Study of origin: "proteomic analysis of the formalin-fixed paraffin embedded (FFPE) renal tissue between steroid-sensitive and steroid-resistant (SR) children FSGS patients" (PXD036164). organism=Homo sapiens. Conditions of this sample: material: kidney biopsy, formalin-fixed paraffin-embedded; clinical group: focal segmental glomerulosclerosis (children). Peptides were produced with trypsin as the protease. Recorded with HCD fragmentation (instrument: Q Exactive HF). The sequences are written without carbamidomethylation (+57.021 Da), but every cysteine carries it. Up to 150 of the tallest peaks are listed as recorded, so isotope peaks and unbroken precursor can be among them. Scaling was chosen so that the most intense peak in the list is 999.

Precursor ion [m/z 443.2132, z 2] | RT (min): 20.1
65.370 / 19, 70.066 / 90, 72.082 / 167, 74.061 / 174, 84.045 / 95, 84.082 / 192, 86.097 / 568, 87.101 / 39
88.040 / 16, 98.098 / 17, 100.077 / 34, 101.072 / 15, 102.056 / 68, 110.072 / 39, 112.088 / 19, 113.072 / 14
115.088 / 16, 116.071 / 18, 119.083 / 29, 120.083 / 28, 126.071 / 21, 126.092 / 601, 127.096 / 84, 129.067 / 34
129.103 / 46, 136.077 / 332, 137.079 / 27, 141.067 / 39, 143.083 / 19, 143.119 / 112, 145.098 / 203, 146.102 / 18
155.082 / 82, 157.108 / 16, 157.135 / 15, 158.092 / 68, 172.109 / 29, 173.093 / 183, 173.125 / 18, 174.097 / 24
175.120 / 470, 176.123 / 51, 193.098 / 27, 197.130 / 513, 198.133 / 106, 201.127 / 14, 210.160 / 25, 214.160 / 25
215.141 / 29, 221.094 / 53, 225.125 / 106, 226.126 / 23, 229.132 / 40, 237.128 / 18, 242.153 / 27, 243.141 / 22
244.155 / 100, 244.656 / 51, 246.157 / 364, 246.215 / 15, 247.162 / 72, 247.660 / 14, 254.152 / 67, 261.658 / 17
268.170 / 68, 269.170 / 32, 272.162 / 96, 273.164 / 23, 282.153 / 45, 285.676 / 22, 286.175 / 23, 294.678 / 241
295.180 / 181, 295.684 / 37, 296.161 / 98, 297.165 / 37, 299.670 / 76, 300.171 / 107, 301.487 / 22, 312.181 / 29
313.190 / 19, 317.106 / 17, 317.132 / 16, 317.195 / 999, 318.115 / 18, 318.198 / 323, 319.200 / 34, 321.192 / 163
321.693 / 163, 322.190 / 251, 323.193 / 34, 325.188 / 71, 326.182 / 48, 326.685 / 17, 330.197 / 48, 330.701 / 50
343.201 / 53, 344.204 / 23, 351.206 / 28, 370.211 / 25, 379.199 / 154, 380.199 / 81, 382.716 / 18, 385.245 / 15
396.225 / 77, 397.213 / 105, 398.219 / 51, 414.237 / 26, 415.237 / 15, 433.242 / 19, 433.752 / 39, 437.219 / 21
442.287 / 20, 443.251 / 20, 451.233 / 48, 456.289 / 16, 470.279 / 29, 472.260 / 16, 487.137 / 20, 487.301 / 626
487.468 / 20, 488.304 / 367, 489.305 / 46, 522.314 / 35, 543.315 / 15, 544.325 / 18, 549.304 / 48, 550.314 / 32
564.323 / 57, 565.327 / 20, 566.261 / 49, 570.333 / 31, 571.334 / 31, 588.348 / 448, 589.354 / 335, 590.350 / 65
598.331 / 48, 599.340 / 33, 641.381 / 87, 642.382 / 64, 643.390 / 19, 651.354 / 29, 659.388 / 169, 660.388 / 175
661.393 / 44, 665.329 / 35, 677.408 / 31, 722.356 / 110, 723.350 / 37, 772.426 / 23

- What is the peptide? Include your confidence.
  YGVEDFR
Probability correct: 99%
Other contenders: n/a

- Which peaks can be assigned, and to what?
  72.082 is imm V; 84.045 is imm E-H2O; 88.040 is imm D; 102.056 is imm E; 112.088 is imm R-NH3; 120.083 is imm F; 136.077 is imm Y; 137.079 is imm Y isotope; 157.108 is y1-H2O; 158.092 is y1-NH3; 175.120 is y1; 176.123 is y1 isotope; 193.098 is a2; 221.094 is b2; 322.190 is y2; 323.193 is y2 isotope; 437.219 is y3; 566.261 is y4; 665.329 is y5; 722.356 is y6

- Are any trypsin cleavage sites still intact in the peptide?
  The peptide contains none.

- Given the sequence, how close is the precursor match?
  With a calculated m/z of 443.2087, the error comes to +10.2 ppm.

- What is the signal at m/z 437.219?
  m/z 437.219: y3, the last 3 residues (DFR), charge 1+.

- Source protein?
  Amino acid transporter heavy chain SLC3A1 (SLC3A1, Q07837), residues 175 to 181.